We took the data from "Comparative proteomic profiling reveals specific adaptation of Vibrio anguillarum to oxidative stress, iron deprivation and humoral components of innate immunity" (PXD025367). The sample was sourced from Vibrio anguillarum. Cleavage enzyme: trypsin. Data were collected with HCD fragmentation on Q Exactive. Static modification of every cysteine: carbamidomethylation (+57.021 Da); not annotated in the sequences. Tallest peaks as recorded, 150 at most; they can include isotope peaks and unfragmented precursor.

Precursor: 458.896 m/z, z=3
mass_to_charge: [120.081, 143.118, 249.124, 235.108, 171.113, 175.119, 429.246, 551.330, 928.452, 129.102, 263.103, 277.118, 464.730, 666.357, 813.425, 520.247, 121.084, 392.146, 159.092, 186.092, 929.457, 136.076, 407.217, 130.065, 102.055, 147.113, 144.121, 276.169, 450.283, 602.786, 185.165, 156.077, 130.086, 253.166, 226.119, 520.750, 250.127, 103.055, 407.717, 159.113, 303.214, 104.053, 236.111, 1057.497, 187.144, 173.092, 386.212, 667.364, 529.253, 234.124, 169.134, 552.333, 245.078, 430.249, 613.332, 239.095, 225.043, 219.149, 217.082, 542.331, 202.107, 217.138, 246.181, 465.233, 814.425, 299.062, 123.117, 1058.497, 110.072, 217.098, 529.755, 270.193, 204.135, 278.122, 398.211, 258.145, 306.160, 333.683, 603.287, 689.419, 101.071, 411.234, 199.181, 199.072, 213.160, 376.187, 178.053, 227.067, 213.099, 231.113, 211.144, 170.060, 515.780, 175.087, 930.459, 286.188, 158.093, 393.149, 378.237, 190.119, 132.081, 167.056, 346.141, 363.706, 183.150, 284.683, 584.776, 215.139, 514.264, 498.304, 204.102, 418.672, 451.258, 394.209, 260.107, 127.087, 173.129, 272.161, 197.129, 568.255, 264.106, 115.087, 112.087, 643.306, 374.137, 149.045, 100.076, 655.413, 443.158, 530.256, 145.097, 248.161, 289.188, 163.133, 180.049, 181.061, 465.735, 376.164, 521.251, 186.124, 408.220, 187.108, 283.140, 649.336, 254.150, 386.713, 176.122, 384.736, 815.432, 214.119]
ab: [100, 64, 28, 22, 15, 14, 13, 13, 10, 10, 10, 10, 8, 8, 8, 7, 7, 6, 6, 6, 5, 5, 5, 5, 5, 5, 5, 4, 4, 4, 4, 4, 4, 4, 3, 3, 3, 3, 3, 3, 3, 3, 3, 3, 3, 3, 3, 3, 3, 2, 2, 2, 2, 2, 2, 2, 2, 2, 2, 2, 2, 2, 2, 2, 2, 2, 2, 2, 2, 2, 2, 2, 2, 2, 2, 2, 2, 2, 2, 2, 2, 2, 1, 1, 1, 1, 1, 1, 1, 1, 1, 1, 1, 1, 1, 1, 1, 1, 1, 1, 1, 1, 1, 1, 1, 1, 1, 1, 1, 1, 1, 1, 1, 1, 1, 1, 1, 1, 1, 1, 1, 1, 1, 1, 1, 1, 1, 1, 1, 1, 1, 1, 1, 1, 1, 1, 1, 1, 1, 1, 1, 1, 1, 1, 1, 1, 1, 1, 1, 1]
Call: AVFEDFDTFKR
Match confidence: near certain
Runners-up: n/a
Modified residues: none
Molecular formula: C64H91N15O19
Matched intensity: 70%
Backbone bonds with an ion: 9 of 10
Peak assignments:
102.055: imm E
112.087: imm R-NH3
120.081: imm F
121.084: imm F isotope
143.118: a2
144.121: a2 isotope
158.093: y1-NH3
171.113: b2
175.119: y1
176.122: y1 isotope
199.072: internal DT-H2O
217.082: internal DT
227.067: internal ED-H2O
231.113: internal TF-H2O
235.108: internal DF-CO
236.111: internal DF-CO isotope
245.078: internal ED
249.124: internal TF
250.127: internal TF isotope
263.103: internal DF
264.106: internal DF isotope
276.169: y4++
277.118: internal FE
278.122: internal FE isotope
286.188: y2-NH3
303.214: y2
333.683: y5++
374.137: internal FED-H2O
376.187: internal VFE
392.146: internal FED
393.149: internal FED isotope
398.211: y6-H2O++
407.217: y6++
407.717: y6++ isotope
408.220: y6++ 2nd isotope
450.283: y3
464.730: y7++
465.233: y7++ isotope
465.735: y7++ 2nd isotope
520.247: y8-H2O++
520.750: y8-H2O++ isotope
521.251: y8-H2O++ 2nd isotope
529.253: y8++
529.755: y8++ isotope
530.256: y8++ 2nd isotope
551.330: y4
552.333: y4 isotope
602.786: y9++
603.287: y9++ isotope
649.336: y5-NH3
666.357: y5
667.364: y5 isotope
813.425: y6
814.425: y6 isotope
815.432: y6 2nd isotope
928.452: y7
929.457: y7 isotope
930.459: y7 2nd isotope
1057.497: y8
1058.497: y8 isotope